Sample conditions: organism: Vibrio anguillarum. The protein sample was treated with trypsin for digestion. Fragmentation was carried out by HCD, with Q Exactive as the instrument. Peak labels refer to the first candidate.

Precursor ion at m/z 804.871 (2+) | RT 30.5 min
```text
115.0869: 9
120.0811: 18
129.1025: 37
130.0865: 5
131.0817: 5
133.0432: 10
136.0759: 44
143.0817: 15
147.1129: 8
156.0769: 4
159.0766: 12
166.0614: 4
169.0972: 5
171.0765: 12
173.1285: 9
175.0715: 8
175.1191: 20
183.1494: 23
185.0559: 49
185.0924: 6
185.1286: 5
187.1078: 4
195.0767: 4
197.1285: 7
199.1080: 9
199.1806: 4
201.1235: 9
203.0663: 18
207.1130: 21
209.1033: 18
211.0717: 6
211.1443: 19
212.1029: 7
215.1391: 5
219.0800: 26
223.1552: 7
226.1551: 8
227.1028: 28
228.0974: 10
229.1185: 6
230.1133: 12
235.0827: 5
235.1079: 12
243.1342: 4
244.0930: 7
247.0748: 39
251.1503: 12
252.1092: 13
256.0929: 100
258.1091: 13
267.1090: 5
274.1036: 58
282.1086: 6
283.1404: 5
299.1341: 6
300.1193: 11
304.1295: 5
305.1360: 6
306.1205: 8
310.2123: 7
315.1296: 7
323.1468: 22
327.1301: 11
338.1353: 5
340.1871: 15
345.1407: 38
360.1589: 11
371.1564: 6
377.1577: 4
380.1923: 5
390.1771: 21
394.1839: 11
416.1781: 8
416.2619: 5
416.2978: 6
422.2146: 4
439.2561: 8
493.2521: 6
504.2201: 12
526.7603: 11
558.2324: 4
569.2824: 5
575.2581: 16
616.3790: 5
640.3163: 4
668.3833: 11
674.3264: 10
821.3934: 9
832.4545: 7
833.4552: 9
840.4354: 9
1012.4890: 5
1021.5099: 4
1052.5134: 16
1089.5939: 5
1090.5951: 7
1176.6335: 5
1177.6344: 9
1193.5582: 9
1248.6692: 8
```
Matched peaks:
390.1771 → y3 +HAY
504.2201 → y4 +N
575.2581 → y5 +A
674.3264 → y6 +V
821.3934 → y7 +F
1021.5099 → y9 +SL
1193.5582 → y11 +GD
203.0663 → b2 +DS
274.1036 → b3 +A
345.1407 → b4 +A
416.1781 → b5 +A
235.1079 → y2-H2O
558.2324 → y5-NH3
185.0559 → b2-H2O
256.0929 → b3-H2O
327.1301 → b4-H2O
175.0715 → a2
212.1029 → internal SAA-H2O
230.1133 → internal SAA
244.0930 → internal AGD
315.1296 → internal AAGD
323.1468 → internal ANH
394.1839 → internal ANHA
422.2146 → internal VANH
120.0811 → imm(F)
136.0759 → imm(Y)
Peptide candidates:
- DSAAAGDSLFVANHAY [99%]
Explained intensity: 42%; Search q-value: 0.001; Measured neutral mass: 1607.727 Da; Termini: one end was not made by the enzyme; Stretches of unproven order: D1-S2, G6-D7, S8-L9, H14-Y16